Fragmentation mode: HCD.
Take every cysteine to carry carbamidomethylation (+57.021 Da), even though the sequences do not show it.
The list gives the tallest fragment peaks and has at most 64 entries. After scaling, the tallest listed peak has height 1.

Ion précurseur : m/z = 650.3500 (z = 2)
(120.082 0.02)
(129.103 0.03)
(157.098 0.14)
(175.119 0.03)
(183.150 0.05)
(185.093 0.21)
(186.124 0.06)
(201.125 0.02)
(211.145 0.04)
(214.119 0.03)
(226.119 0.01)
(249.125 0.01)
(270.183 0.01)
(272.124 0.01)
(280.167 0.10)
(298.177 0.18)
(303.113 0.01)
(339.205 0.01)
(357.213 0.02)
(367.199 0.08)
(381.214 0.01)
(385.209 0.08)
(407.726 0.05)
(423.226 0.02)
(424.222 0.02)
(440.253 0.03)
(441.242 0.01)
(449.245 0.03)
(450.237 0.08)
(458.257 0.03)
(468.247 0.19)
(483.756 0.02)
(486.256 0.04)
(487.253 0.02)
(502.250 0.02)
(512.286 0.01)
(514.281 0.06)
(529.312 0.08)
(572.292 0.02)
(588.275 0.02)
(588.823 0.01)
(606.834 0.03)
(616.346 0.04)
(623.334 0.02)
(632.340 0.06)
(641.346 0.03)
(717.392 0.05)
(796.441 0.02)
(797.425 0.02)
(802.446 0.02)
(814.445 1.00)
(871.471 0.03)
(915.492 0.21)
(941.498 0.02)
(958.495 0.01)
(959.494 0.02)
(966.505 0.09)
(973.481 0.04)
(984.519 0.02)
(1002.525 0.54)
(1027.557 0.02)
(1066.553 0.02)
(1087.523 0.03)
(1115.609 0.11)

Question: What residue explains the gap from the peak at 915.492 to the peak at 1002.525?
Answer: The gap is 87.033, which matches serine (S), residue mass 87.032.

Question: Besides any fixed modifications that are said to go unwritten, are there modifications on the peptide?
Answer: No modifications to list.

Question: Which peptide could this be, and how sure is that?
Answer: SPISTPTSPGSLR
Probability: 0.99

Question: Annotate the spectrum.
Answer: 157.098: a2, 175.119: y1, 183.150: internal-PI-CO, 185.093: b2, 201.125: internal-IS, 211.145: internal-PI, 270.183: a3, 280.167: b3-H2O, 298.177: b3, 357.213: a4, 367.199: b4-H2O, 385.209: b4, 407.726: y8^2, 449.245: y9-H2O^2, 468.247: b5-H2O, 486.256: b5, 512.286: y5-NH3, 529.312: y5, 606.834: y12^2, 616.346: y6, 641.346: parent-H2O^2, 717.392: y7, 796.441: y8-H2O, 797.425: y8-NH3, 814.445: y8, 915.492: y9, 984.519: y10-H2O, 1002.525: y10, 1115.609: y11

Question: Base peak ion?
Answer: You are looking at y8 at m/z 814.445, which corresponds to the last 8 residues (PTSPGSLR), charge 1+.